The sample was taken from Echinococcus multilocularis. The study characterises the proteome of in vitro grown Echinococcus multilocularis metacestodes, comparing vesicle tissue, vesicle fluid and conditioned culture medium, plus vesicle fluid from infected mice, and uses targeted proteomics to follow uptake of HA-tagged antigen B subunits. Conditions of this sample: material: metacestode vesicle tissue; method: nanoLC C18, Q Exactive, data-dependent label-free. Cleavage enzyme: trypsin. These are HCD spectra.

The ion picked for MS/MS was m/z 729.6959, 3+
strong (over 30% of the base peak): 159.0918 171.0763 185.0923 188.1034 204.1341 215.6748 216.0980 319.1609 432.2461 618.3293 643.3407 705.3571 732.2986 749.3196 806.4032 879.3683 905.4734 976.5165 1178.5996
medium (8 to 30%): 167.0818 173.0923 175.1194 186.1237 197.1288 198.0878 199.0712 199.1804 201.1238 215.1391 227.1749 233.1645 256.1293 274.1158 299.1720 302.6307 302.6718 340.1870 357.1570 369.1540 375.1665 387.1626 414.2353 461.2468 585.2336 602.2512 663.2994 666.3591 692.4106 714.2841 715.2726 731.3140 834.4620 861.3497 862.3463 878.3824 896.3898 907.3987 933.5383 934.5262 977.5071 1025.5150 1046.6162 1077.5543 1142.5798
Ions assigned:
204.1341,y2+ +GK
319.1609,y3+ +D
432.2461,y4+ +L
618.3293,y5+ +W
705.3571,y6+ +S
806.4032,y7+ +T
905.4734,y8+ +V
976.5165,y9+ +A
1077.5543,y10+ +T
1178.5996,y11+ +T
216.0980,b2+ +NT
387.1626,b4+ +NG
602.2512,b6+ +SQ
749.3196,b7+ +F
896.3898,b8+ +F
186.1237,y2-H2O+
414.2353,y4-H2O+
198.0878,b2-H2O+
199.0712,b2-NH3+
369.1540,b4-H2O+
731.3140,b7-H2O+
732.2986,b7-NH3+
878.3824,b8-H2O+
879.3683,b8-NH3+
188.1034,a2+
173.0923,internal TA
197.1288,internal IT-H2O
201.1238,internal VT
215.1391,internal IT
357.1570,internal TSW-H2O
375.1665,internal TSW
159.0918,Imm-W
Assignment: NTNGSQFFITTAVTSWLDGK
How sure: confident
Modified residues: none
Molecular formula: C98H147N25O32
Monoisotopic mass: 2186.0644 Da
Intensity explained: 66%
Backbone bonds with an ion: 15 of 19
From protein: Peptidyl-prolyl cis-trans isomerase (EmuJ_000920600, A0A068YAK8)
Location: 103-122